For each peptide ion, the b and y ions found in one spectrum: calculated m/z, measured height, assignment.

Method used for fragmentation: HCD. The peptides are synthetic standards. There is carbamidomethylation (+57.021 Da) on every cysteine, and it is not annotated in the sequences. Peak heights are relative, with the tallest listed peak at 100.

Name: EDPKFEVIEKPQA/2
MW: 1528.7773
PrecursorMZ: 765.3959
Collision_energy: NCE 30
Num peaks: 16
218.114 7 y2
315.166 100 y3
443.261 19 y4
572.304 15 y5
617.293 3 b5
656.843 3 b11²⁺
685.388 22 y6
720.872 5 b12²⁺
746.336 12 b6
784.456 11 y7
845.404 23 b7
913.499 8 y8
958.488 20 b8
1060.567 5 y9
1087.531 19 b9
1215.626 24 b10

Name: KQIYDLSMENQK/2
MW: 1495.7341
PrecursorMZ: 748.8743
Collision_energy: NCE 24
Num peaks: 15
257.161 14 b2
370.245 43 b3
389.214 29 y3
533.308 29 b4
648.335 43 b5
675.822 43 b11²⁺
684.827 29 y11²⁺
736.329 43 y6
761.419 14 b6
849.413 57 y7
964.440 43 y8
1108.534 29 b9
1127.504 86 y9
1240.588 100 y10
1368.646 43 y11

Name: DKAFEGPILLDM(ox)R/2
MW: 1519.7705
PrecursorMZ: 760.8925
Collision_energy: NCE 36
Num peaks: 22
175.119 37 y1
244.129 76 b2
315.166 95 b3
322.154 100 y2
373.179 24 b7²⁺
437.181 12 y3
462.235 24 b4
486.263 17 b9²⁺
550.265 17 y4
591.277 17 b5
648.299 7 b6
663.349 17 y5
776.433 5 y6
858.436 7 b8
873.486 29 y7
930.508 63 y8
971.520 2 b9
1059.550 32 y9
1084.604 5 b10
1199.631 7 b11
1206.619 24 y10
1277.656 15 y11

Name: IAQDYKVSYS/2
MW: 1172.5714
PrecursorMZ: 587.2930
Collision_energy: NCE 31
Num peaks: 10
106.050 50 y1
185.128 100 b2
269.113 54 y2
313.187 28 b3
583.309 52 y5
746.372 49 y6
861.399 77 y7
905.473 41 b8
989.457 66 y8
1060.495 69 y9

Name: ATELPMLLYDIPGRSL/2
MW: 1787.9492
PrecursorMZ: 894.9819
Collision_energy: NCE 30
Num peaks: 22
173.092 18 b2
302.135 58 b3
375.235 2 y3
415.219 15 b4
432.257 5 y4
512.271 10 b5
529.309 100 y5
642.393 52 y6
643.312 6 b6
687.876 16 y12²⁺
744.418 3 y13²⁺
756.396 10 b7
757.420 31 y7
869.480 5 b8
920.484 54 y8
1032.543 1 b9
1033.568 37 y9
1146.652 17 y10
1277.692 8 y11
1357.707 1 b12
1374.745 89 y12
1487.829 2 y13